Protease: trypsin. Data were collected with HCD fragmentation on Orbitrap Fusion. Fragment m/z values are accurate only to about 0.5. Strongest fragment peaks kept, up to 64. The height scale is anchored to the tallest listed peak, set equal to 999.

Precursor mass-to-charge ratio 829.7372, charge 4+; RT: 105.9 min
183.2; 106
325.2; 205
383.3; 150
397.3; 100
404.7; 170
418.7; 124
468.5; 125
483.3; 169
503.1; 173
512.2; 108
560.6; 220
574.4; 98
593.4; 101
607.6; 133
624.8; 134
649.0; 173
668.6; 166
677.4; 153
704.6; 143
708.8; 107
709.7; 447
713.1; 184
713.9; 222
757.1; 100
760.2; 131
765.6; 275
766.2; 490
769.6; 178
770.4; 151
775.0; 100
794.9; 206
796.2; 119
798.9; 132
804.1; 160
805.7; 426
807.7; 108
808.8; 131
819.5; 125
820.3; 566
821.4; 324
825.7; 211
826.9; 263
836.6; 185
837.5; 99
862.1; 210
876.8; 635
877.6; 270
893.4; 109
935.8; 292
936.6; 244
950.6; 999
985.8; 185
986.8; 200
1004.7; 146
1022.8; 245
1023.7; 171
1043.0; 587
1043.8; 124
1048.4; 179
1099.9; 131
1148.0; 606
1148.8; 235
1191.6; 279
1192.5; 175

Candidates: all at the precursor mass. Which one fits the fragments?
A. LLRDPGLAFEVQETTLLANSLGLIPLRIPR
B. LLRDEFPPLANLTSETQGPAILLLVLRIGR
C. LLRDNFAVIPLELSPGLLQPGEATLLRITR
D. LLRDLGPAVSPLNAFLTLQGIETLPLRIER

The answer is D. Series b and y, matched ions: 7 for A, 5 for B, 6 for C and 23 for D.

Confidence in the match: firm
Assignments: y11++ = 649.0; y12++ +Q = 713.1; y13++ +L = 769.6; y14++ +T = 820.3; y15++ +L = 876.8; y17++ +AF = 985.8; y18++ +N = 1043.0; y20++ +PL = 1148.0; y21++ +S = 1191.6; b6 = 668.6; b8 +PA = 836.6; b9 +V = 935.8; b9++ = 468.5; b10 +S = 1022.8; b10++ = 512.2; b11++ +P = 560.6; b14++ +LNA = 709.7; b5-H2O = 593.4; b8-NH3 = 819.5; b10-H2O = 1004.7; b3 or b7++ = 383.3; b8 13C = 837.5; b10 13C = 1023.7